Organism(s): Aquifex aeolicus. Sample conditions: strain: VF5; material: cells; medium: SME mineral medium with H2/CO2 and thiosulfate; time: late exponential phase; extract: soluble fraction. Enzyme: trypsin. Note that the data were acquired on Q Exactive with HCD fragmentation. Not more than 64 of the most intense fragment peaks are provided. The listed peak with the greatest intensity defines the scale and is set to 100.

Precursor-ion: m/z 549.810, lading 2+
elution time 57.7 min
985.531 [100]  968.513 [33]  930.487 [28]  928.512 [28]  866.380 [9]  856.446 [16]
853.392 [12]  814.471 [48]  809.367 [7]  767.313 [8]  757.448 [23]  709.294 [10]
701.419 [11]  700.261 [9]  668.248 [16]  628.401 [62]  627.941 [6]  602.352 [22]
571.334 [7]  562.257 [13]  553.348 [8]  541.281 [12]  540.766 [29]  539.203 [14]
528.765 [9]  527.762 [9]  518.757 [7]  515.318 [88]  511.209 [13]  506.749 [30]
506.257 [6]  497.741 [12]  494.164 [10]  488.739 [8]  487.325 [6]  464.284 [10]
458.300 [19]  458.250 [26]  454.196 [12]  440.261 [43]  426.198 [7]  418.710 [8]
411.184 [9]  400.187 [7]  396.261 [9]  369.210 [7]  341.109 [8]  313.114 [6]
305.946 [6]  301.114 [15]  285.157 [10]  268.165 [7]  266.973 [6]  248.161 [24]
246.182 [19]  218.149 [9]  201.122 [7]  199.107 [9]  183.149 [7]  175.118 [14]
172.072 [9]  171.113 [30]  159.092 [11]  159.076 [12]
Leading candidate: IGNGEIGPITK, probability 99%
Modified residues: none; Intensity explained: 46%; Bond coverage: 8 of 10; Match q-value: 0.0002
Annotation: 985.531: y10; 515.318: y5; 628.401: y6; 814.471: y8; 968.513: y10-NH3; 171.113: b2; 928.512: y9; 248.161: y2; 757.448: y7; 458.300: y4; 301.114: int NGE; 454.196: b5-NH3; 285.157: b3; 172.072: int GN; 268.165: int IGP